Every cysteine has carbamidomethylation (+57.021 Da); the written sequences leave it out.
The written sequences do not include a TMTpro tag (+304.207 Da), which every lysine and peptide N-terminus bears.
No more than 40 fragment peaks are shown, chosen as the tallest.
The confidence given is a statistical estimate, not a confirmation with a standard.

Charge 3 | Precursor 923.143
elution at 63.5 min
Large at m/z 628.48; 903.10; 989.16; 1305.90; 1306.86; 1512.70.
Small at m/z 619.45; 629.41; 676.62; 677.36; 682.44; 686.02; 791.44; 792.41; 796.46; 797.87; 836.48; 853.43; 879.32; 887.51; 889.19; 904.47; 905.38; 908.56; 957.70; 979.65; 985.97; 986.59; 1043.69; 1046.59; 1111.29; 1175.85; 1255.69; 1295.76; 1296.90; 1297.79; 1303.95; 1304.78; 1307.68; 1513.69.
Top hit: LEEDISSSMTN[+0.9840]STAASRPPVTLR (confidence 40%) or none of these (confidence 60%)
Observed mass: 2766.407 Da
Annotation: y12++ (628.48) | b11 (1512.70) | y19++ (989.16) | b4 (791.44) | y6 (682.44) | b11 isotope (1513.69) | b17++ (1043.69) | y13++ (686.02) | y12 (1255.69) | y22++ (1175.85) | y8-NH3 (908.56) | y17++ (889.19) | y21++ (1111.29) | y12-H2O++ (619.45) | y9-NH3 (979.65) | b5 (904.47) | y16-H2O++ (836.48) | y20++ (1046.59) | b4 isotope (792.41)

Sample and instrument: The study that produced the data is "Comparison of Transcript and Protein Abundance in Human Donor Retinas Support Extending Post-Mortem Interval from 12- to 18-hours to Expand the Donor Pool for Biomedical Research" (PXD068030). This sample is of Homo sapiens origin. The sample: material: retina (macular punch inferior to fovea); mixed in multiplex: post-mortem interval 12 h and 18 h, 7 donors; fraction: high pH fraction 20% acetonitrile. The peptides come from proteins digested with trypsin. These are CID spectra acquired on Orbitrap Eclipse. Fragment m/z values are accurate only to about 0.5.